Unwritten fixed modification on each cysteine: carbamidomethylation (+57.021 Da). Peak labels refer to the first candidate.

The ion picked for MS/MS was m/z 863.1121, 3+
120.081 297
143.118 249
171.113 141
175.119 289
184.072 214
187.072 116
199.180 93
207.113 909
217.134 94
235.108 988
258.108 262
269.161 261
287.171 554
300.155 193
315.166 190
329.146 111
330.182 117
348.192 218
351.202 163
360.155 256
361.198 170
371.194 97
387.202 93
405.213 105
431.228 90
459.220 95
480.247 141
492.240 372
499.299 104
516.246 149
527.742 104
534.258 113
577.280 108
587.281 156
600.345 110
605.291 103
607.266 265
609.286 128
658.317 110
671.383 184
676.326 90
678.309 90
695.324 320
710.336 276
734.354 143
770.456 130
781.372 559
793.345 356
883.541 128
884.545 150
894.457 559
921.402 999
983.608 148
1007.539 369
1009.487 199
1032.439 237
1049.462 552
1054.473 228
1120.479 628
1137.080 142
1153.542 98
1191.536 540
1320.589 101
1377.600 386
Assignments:
mz,ion
351.202,y3
480.247,y4
609.286,y5
710.336,y6
781.372,y7
894.457,y8
1007.539,y9
1137.080,y20^2+
315.166,b4
1009.487,b10
734.354,b14^2+
184.072,b3-18
287.171,a4
360.155,internal PFD
459.220,internal PFDV
695.324,internal PFQHGQ
120.081,imm. F
Best hit: GSGIPFQHGQPFDVLLIATEEGFK
Chance of being right: 0.90
Modified residues: none | Formula: C120H179N29O35 | Theoretical neutral mass: 2586.3118 Da | Intensity explained: 29% | Species: Felis catus | Neutral mass: 2586.314 Da | Order not shown by the fragments: G1-I4, P5-Q10, P11-V14, G22-K24
Probable co-eluting peptide: SDFYDIVLVATPLNR (2+), giving y1 175.119, y4 499.299, y5 600.345, y6 671.383, y7 770.456, y8 883.541

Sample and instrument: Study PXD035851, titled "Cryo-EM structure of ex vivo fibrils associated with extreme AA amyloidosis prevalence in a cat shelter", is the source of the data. Origin (species): Felis catus. Sample details: strain: domestic short hair; material: kidney; health: AA amyloidosis with renal failure; setting: animal shelter. Peptides were produced with trypsin as the protease. The mass spectrometer used was Q Exactive, with HCD as the fragmentation method.